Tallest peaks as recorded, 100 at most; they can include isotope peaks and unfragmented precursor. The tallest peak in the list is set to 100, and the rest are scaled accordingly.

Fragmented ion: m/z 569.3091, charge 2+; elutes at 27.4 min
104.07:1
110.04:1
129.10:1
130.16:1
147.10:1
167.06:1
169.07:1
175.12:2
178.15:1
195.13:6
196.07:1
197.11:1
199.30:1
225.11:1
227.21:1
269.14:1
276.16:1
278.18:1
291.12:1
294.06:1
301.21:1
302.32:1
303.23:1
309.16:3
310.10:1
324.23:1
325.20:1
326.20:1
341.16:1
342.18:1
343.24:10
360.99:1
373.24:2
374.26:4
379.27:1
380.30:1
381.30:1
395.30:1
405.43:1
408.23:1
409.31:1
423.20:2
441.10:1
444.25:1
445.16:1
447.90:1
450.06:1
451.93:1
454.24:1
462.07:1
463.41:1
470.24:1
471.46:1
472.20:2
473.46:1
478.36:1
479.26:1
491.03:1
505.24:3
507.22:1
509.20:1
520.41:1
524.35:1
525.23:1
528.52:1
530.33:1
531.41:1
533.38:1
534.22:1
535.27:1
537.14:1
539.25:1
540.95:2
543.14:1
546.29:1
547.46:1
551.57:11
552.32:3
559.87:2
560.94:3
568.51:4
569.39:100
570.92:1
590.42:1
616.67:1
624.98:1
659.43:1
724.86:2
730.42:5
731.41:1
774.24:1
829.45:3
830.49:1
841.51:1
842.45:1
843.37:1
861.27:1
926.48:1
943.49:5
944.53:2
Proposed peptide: GHNVAEVQKR, 99%
PTMs: none | Chemical formula: C47H80N18O15 | Monoisotopic mass: 1136.6051 Da | Mass error: -1.2 ppm | Explained intensity: 17% | Backbone bonds with an ion: 8 of 9 | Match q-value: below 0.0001 | From protein: Slit homolog 2 protein (Slit2, Q9R1B9) | Residues: 244-253 | Organism: Mus musculus | Precursor neutral mass: 1136.604 Da
Marked peaks: imm. H = 110.04; a2 = 167.06; y1 = 175.12; b2 = 195.13; b3-H2O = 291.12; y2 = 303.23; b3 = 309.16; a4 = 380.30; b4 = 408.23; y8 2+ = 472.20; b5 = 479.26; y4 = 530.33; y9 2+ = 540.95; y5 = 659.43; y6 = 730.42; y6 isotope = 731.41; y7 = 829.45; y7 isotope = 830.49; y8-NH3 = 926.48; y8 = 943.49; y8 isotope = 944.53

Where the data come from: The sample material stems from Mus musculus. Experimental condition: material: foetal testis; time: embryonic day 16.5; genotype: wild type; treatment: benzonase; extract: anti-HA immunoprecipitation. Protein digestion was performed with trypsin. These are HCD spectra acquired on Orbitrap Fusion Lumos. Fragments were measured at unit resolution, so match them within 0.5 m/z.